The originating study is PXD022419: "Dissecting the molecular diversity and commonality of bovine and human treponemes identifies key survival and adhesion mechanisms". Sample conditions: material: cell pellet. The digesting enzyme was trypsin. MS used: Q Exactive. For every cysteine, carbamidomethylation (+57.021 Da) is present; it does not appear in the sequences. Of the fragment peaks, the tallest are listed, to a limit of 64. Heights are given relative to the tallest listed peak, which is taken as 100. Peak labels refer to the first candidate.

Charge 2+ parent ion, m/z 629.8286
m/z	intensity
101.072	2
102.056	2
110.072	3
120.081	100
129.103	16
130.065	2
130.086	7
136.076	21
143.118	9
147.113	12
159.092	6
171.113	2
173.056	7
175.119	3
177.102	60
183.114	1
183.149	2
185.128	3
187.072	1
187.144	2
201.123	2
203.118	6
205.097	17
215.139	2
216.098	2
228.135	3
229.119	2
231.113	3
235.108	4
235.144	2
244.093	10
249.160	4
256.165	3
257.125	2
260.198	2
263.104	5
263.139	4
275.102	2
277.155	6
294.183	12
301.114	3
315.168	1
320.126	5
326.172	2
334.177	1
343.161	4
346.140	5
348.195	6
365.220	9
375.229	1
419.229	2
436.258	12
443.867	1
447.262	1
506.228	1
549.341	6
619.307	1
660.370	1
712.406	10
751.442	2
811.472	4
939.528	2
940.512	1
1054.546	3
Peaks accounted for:
- y1 +K, 147.113
- y2 +F, 294.183
- y3 +A, 365.220
- y4 +A, 436.258
- y5 +L, 549.341
- y6 +Y, 712.406
- y7 +V, 811.472
- y9 +GA, 939.528
- y10 +D, 1054.546
- b2 +GF, 205.097
- b3 +D, 320.126
- y1-H2O, 129.103
- y1-NH3, 130.086
- y2-NH3, 277.155
- y3-NH3, 348.195
- y4-NH3, 419.229
- a2, 177.102
- internal AV-CO, 143.118
- internal AV, 171.113
- internal DG, 173.056
- internal LA, 185.128
- internal GAV, 228.135
- internal FD-CO, 235.108
- internal VY-CO, 235.144
- internal DGA, 244.093
- internal LAA, 256.165
- internal FD, 263.104
- internal VY, 263.139
- internal AVY, 334.177
- internal DGAV, 343.161
- internal AVYL, 447.262
- immonium F, 120.081
- immonium Y, 136.076
Putative IDs:
1. GFDGAVYLAAFK - very high
Modified residues: none | Chemical formula: C61H87N13O16 | Calculated mass: 1257.6394 Da | Precursor error: +2.6 ppm | Observed mass: 1257.643 Da